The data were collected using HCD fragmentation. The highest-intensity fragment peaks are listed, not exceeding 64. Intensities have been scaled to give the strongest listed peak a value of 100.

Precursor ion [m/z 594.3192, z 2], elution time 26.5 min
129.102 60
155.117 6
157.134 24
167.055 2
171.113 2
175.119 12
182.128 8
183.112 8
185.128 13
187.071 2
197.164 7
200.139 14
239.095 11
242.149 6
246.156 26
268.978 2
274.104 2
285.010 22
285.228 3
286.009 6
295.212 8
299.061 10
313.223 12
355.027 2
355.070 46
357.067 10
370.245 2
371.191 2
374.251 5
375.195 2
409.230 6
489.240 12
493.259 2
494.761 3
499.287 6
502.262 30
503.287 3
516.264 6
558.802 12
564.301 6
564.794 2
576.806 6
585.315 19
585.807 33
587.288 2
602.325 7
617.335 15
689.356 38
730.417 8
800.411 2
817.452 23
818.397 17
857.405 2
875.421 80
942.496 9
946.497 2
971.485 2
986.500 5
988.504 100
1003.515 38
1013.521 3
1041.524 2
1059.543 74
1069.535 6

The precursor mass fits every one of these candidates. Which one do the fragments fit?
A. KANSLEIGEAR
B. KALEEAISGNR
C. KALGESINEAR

KALGESINEAR, candidate C.

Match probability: 90%
Interpreted peaks: int(AL-CO) (157.134) | int(LG) (171.113) | y1+ (175.119) | b2-H2O+ (182.128) | b2-NH3+ (183.112) | int(AL) (185.128) | int(GE) (187.071) | b2+ (200.139) | int(ALG) (242.149) | y2+ (246.156) | int(GES) (274.104) | a3+ (285.228) | b3-H2O+ (295.212) | b3+ (313.223) | b4+ (370.245) | int(ALGE) (371.191) | y3+ (375.195) | y4+ (489.240) | y9++ (494.761) | b5+ (499.287) | p-H2O++ (585.315) | p-NH3++ (585.807) | y5+ (602.325) | y6+ (689.356) | y7+ (818.397) | y8-H2O+ (857.405) | y8+ (875.421) | b9+ (942.496) | y9-NH3+ (971.485) | y9+ (988.504) | b10+ (1013.521) | y10-H2O+ (1041.524) | y10+ (1059.543)